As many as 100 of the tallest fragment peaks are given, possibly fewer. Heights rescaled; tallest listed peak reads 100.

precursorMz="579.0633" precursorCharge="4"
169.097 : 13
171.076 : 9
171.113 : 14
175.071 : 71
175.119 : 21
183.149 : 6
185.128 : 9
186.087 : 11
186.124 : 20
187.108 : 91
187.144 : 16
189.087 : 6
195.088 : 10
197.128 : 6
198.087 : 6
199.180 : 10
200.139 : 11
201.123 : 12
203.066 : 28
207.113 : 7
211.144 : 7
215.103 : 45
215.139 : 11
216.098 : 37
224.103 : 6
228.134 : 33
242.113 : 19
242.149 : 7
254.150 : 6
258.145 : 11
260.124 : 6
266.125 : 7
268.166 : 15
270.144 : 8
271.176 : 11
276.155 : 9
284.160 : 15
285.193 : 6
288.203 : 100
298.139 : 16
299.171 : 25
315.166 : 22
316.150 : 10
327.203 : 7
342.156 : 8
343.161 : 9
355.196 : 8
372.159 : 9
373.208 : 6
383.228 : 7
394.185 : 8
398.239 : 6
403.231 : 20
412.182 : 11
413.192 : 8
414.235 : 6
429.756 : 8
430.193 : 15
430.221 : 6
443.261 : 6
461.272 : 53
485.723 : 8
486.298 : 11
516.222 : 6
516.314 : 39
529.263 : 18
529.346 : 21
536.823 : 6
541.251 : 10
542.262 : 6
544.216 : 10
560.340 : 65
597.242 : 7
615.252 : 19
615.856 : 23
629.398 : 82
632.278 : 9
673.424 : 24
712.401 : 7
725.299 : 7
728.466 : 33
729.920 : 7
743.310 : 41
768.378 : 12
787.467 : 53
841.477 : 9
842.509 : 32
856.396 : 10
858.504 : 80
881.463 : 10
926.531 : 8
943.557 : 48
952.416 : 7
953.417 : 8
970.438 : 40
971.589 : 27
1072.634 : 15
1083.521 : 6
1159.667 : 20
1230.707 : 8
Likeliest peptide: DSFGHAQLGGLASTLANIVK[Carbamidomethyl]EK
Confidence: leaning, 80%
Could also be: DSFGHAQLGGLASTLANIVKEK[Carbamidomethyl] (doubtful, 5%)
Protein match: Pyrophosphate--fructose 6-phosphate 1-phosphotransferase (pfp, A3DCA6)
Taxon: Acetivibrio thermocellus
Ions assigned for the leading candidate: 175.071 [a2]; 203.066 [b2]; 228.134 [internal LGG]; 242.113 [internal AST-H2O]; 242.149 [internal GLA]; 258.145 [y2-H2O]; 260.124 [internal AST]; 266.125 [internal GHA]; 276.155 [y2]; 299.171 [internal QLG]; 327.203 [internal NIV]; 342.156 [internal FGH]; 372.159 [b7^2]; 373.208 [internal LAST]; 394.185 [internal GHAQ]; 398.239 [internal ANIV]; 413.192 [internal FGHA]; 414.235 [internal VK[Carbamidomethyl]E]; 429.756 [y7^2]; 443.261 [y3-H2O]; 461.272 [y3]; 485.723 [b10^2]; 486.298 [y8^2]; 516.222 [a5]; 536.823 [y9^2]; 542.262 [b11^2]; 544.216 [b5]; 560.340 [y4]; 597.242 [b6-H2O]; 615.252 [b6]; 615.856 [y11^2]; 673.424 [y5]; 725.299 [b7-H2O]; 743.310 [b7]; 787.467 [y6]; 841.477 [y7-NH3]; 856.396 [b8]; 858.504 [y7]; 953.417 [b10-NH3]; 970.438 [b10]; 971.589 [y8]; 1072.634 [y9]; 1083.521 [b11]; 1159.667 [y10]; 1230.707 [y11]

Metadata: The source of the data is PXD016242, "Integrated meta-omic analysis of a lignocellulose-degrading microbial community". Conditions of this sample: organism: SEM1b microbial consortium (Ruminiclostridium thermocellum, Coprothermobacter proteolyticus, Methanothermobacter thermautotrophicus and others); material: cells from culture; medium: spruce cellulose medium; time: 23 h. Digestion was done with trypsin. MS2 spectra: HCD, acquired on Q Exactive.